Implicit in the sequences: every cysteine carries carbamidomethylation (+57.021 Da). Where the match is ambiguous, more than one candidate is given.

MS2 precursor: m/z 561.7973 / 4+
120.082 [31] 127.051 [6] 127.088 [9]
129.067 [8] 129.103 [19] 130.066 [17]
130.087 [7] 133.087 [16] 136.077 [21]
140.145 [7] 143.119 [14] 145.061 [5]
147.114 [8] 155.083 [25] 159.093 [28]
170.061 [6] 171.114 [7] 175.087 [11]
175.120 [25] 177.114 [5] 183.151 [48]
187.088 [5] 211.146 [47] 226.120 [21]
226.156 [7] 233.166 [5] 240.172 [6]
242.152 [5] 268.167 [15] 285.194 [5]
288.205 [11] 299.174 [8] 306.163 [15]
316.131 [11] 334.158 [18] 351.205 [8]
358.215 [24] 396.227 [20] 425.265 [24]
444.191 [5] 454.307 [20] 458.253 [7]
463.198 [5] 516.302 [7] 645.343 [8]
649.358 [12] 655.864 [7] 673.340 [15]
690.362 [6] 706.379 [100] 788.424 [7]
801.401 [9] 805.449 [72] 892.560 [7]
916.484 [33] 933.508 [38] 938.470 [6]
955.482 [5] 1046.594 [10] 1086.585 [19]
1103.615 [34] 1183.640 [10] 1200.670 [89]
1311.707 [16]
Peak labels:
175.120 → y(1) +R
288.205 → y(2) +L
425.265 → y(3) +H
649.358 → y(5) +SH
706.379 → y(6) +G
805.449 → y(7) +V
933.508 → y(8) +Q
1046.594 → y(9) +L
1103.615 → y(10) +G
1200.670 → y(11) +P
145.061 → b(2) +GS
788.424 → y(7)-NH3
916.484 → y(8)-NH3
458.253 → y(8)-H2O 2+
1086.585 → y(10)-NH3
1183.640 → y(11)-NH3
1311.707 → y(12)-NH3
655.864 → y(12)-H2O 2+
127.051 → b(2)-H2O
226.120 → b(3)-H2O
127.088 → internal PG-CO
143.119 → internal GL-CO
155.083 → internal PG
171.114 → internal GL
183.151 → internal PL-CO
211.146 → internal PL
242.152 → internal LQ
268.167 → internal PGL
299.174 → internal GLQ
306.163 → internal FW-CO
316.131 → internal WE
334.158 → internal FW
358.215 → internal PLF
396.227 → internal QPGL
444.191 → internal WEQ
463.198 → internal FWE
673.340 → internal PLFWE
801.401 → internal PLFWEQ
120.082 → imm(F)
159.093 → imm(W)
Peptide: GSVPLFWEQPGLQVGSHHLR
Certainty: confident, 99%
PTMs: none
Chemical formula: C103H154N30O27
Precursor mass error: +0.1 ppm
Share of listed intensity explained: 81%
Cleavages seen: 11 of 19
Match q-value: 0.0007
Source protein: Synaptojanin-2 (SYNJ2, O15056)
Location: 253-272
Taxon: Homo sapiens
Neutral mass: 2243.160 Da
Residues whose order the peaks leave open: G1-S2, V3-Q9, S16-H17

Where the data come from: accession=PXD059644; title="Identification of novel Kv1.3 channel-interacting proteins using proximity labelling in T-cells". The sample was prepared from Homo sapiens. Proximity-labelling proteomics to find proteins interacting with the Kv1.3 potassium channel in Jurkat T cells. TurboID was fused to the N or C terminus of Kv1.3, or to a C-terminal fusion lacking the PDZ-binding motif, and stably expressed. Biotinylated proteins (streptavidin pull-down) and whole-cell proteomes were compared with untransduced control cells (n=3 per group). The proteins were cleaved with trypsin. The spectra were recorded on Q Exactive. Fragments with a clear isotope pattern were recalculated as singly charged ions.